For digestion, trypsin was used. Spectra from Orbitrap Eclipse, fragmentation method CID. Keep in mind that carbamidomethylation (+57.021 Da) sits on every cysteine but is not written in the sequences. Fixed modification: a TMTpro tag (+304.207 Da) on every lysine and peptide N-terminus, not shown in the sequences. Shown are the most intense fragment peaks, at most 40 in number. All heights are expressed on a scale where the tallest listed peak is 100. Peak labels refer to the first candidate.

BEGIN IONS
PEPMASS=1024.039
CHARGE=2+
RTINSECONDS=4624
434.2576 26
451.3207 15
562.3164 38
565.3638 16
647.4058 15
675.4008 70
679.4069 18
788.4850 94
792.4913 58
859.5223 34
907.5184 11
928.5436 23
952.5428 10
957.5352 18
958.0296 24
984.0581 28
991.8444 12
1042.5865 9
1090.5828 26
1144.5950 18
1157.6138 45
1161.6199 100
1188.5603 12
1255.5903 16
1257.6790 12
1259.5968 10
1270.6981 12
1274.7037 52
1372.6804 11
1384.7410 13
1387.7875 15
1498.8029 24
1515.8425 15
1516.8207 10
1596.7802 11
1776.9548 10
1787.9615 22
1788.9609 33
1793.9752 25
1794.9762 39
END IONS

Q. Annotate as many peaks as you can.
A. 434.26 b1, 451.32 y1, 562.32 b2, 565.36 y2, 647.41 a3, 675.40 b3, 679.41 y3, 788.49 b4, 792.49 y4, 859.52 b5, 907.52 y5, 928.54 b6-98, 1042.59 b7-98, 1090.58 y7-98, 1157.61 b8-98, 1161.62 y8-98, 1188.56 y7, 1255.59 b8, 1259.60 y8, 1270.70 b9-98, 1274.70 y9-98, 1372.68 y9, 1384.74 b10-98, 1387.79 y10-98, 1515.84 y11-98

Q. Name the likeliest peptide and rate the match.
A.
- EQIIAS(ph)NDLNNK (confidence 0.99)

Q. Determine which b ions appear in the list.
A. b1, b2, b3, b4, b5 and b8.